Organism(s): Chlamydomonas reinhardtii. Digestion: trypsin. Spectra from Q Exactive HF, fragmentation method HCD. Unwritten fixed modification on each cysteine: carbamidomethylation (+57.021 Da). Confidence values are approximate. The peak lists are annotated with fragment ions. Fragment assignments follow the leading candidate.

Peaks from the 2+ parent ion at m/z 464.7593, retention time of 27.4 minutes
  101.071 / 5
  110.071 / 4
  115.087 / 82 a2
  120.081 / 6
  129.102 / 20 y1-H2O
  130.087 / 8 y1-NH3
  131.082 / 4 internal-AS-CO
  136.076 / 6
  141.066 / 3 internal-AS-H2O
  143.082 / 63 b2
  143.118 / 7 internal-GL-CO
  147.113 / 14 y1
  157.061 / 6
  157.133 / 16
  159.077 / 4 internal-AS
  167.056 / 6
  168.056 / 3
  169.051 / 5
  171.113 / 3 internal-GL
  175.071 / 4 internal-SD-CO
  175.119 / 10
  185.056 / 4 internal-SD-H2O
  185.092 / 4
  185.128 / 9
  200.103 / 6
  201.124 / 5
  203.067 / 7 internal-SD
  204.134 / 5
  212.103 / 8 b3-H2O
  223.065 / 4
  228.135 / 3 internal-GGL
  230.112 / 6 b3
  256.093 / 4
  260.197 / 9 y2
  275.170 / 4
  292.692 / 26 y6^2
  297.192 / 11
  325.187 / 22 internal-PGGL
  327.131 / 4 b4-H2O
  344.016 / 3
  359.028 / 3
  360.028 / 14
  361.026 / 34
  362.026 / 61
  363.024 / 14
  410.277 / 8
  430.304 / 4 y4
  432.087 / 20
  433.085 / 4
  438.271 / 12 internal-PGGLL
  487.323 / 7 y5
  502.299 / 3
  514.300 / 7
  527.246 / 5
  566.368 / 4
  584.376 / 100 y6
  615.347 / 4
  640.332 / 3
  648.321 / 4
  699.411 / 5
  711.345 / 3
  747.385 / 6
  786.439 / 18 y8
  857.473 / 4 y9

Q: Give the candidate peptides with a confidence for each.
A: AASDPGGLLK (99%)